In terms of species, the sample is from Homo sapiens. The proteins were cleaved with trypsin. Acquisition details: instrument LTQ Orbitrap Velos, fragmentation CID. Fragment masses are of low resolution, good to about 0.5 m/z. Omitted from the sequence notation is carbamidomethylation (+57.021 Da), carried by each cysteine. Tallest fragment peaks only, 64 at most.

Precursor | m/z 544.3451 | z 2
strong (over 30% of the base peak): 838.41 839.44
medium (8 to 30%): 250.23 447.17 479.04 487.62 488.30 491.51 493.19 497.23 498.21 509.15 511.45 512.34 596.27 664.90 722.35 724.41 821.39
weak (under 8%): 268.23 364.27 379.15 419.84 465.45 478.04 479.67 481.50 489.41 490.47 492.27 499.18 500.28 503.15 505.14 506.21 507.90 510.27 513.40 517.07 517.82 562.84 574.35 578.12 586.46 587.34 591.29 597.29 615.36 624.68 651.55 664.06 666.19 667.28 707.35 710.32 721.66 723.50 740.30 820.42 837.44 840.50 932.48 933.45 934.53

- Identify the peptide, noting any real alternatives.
  LK[Label:13C(6)15N(2)]NQVTQLK[Label:13C(6)15N(2)] (99%)

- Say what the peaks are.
  268.23,y2
497.23,y4
596.27,y5
724.41,y6
838.41,y7
487.62,y8²⁺
250.23,b2
364.27,b3
492.27,b4
591.29,b5
933.45,b8
379.15,y3-NH3
707.35,y6-NH3
821.39,y7-NH3
574.35,b5-NH3
498.21,y4 iso1
597.29,y5 iso1
839.44,y7 iso1
934.53,b8 iso1

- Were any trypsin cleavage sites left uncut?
  No site was missed.